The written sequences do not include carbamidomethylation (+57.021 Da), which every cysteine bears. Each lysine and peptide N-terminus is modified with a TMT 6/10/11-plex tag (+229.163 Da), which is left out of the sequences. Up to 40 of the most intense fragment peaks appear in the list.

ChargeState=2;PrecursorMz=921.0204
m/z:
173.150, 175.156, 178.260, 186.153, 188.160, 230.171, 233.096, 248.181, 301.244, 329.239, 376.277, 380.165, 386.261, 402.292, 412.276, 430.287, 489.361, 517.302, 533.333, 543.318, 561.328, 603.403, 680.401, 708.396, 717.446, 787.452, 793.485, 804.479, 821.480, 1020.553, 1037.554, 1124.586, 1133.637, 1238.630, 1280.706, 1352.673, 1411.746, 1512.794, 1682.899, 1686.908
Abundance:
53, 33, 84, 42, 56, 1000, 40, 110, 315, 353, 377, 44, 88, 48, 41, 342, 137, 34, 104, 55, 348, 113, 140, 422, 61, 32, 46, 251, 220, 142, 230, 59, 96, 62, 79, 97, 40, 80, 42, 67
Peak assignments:
230.171	tag ion
708.396	b4
376.277	y1
329.239	b1
561.328	b3
430.287	b2
301.244	a1
804.479	y5
1037.554	b7
821.480	b5
1020.553	y7
680.401	a4
489.361	y2
603.403	y3
533.333	a3
1352.673	b10
1133.637	y8
1512.794	y11
1280.706	y9
1238.630	b9
717.446	y4
1124.586	b8
543.318	b3-H2O
402.292	a2
793.485	a5
380.165	internal TMF
412.276	b2-H2O
233.096	internal TM
1411.746	y10
787.452	y5-NH3
Possible peptides:
1) VTMFLTDSNNIK (almost certain)
Chemical formula: C76[13C]8H139N17[15N]2O24S | Calculated mass: 1840.0170 Da | Precursor error: +5.0 ppm | Share of listed intensity explained: 90% | Protein: Lysine--tRNA ligase (KARS1, P37879) | Stretches of unproven order: T6-D7

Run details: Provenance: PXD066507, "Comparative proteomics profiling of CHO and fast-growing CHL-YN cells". The origin of the sample is Cricetulus griseus. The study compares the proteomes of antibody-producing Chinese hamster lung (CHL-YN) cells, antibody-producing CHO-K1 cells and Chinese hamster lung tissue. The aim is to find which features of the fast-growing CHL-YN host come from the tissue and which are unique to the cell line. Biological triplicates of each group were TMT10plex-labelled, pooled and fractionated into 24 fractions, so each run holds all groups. Conditions of this sample: tmt channels: CHO-K1-IgG cells, CHL-YN-IgG cells, lung tissue (triplicates); fraction: 24. Enzymatic digestion was performed using trypsin. Mass spectrometer Orbitrap Fusion Lumos, fragmentation HCD.